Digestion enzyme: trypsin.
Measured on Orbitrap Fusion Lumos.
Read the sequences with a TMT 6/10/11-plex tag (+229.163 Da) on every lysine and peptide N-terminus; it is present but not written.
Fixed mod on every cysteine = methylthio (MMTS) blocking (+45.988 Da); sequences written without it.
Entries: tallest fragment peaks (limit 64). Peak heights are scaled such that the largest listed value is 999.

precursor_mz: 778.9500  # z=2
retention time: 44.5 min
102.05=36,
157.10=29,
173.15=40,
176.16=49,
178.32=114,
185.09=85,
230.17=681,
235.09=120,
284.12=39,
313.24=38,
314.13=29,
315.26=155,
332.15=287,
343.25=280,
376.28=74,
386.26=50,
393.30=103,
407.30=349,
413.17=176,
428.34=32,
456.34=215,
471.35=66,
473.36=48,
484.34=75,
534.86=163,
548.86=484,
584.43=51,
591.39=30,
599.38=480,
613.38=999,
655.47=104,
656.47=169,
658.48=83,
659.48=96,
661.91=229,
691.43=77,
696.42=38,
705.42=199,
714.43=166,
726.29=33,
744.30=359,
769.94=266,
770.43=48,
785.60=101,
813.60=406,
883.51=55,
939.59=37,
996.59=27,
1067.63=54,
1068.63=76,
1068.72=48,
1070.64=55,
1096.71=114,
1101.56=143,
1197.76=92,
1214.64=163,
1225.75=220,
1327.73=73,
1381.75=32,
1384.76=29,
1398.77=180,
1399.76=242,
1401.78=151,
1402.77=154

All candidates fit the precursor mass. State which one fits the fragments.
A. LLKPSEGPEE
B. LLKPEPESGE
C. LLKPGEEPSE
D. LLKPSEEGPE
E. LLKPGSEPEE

LLKPGEEPSE, choice C. The counts of b and y ions that match are 7 for A, 7 for B, 15 for C, 7 for D and 8 for E.

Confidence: 0.99
Peak assignments: 102.05 [E immonium], 157.10 [PS-CO internal], 185.09 [PS internal], 230.17 [cleaved tag], 235.09 [y2+], 284.12 [PGE internal], 314.13 [y3-H2O+], 315.26 [a1+], 332.15 [y3+], 343.25 [b1+], 413.17 [PGEE internal], 428.34 [a2+], 456.34 [b2+], 471.35 [LK internal], 484.34 [b5++], 548.86 [b6++], 613.38 [b7++], 661.91 [b8++], 696.42 [b9-H2O++], 705.42 [b9++], 726.29 [y7-H2O+], 744.30 [y7+], 769.94 [p-H2O++], 785.60 [a3+], 813.60 [b3+], 1068.72 [a6+], 1096.71 [b6+], 1101.56 [y8+], 1197.76 [a7+], 1214.64 [y9+], 1225.75 [b7+]